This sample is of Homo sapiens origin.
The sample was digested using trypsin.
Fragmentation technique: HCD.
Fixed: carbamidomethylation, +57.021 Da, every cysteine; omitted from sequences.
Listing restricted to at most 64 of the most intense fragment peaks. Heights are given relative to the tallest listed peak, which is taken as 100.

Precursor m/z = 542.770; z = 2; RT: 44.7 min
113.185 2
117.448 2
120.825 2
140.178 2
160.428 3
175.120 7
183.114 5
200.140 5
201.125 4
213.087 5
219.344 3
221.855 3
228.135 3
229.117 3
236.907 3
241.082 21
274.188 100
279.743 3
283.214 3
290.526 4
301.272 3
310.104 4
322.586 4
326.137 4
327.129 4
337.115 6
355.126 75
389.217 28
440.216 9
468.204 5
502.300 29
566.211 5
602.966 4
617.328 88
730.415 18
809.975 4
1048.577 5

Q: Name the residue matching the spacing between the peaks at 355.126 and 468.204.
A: Observed 113.078, residue mass 113.084, matched to leucine or isoleucine (L/I).

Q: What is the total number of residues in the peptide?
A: 9 residues.

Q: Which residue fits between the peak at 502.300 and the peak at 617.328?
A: The residue matching the gap of 115.028 is aspartate (D), residue mass 115.027.

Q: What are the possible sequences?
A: [Gln->pyro-Glu]-QENLDIDVR (99%)

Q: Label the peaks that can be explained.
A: y1 175.120 | NL-CO internal 200.140 | a2 213.087 | NL internal 228.135 | b2 241.082 | y2 274.188 | a3 327.129 | b3-H2O 337.115 | b3 355.126 | y3 389.217 | a4 440.216 | b4 468.204 | y4 502.300 | b5-NH3 566.211 | y5 617.328 | y6 730.415

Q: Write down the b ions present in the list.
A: b2, b3 and b4.

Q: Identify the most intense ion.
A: The annotation at m/z 274.188 is y2, which stands for the last 2 residues (VR), charge 1+.

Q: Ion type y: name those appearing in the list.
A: y1, y2, y3, y4, y5 and y6.